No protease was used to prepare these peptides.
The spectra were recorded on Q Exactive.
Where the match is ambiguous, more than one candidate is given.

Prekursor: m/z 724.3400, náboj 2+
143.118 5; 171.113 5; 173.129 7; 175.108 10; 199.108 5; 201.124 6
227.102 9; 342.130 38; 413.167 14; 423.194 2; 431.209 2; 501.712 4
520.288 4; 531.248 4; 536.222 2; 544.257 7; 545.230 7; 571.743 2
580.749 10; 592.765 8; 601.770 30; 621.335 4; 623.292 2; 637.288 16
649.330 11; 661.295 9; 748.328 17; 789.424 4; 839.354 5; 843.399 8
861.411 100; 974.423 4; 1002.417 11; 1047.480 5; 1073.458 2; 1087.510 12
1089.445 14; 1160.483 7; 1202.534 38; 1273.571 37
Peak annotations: 861.411 b7, 1202.534 b10, 342.130 int EPD, 1273.571 b11, 601.770 b10^2+, 637.288 b11^2+, 413.167 int PEDA, 1087.510 b9, 649.330 b5, 175.108 y2, 227.102 int EP, 592.765 b10-H2O^2+, 843.399 b7-H2O, 173.129 a2, 544.257 b9^2+, 201.124 b2, 199.108 int EP-CO, 171.113 int AV, 143.118 int AV-CO, 520.288 b4, 621.335 a5, 431.209 b7^2+
Putative peptide: LSYREPDPEDAVG
Conf.: 99%
Modifications: none
Error: +1.9 ppm
Explained intensity: 77%
Bonds covered: 7 of 12
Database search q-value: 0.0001
Taxon: Mus musculus
Neutral mass: 1446.665 Da
Order taken from the database: L1-S2, Y3-R4, P6-D7, P8-E9, V12-G13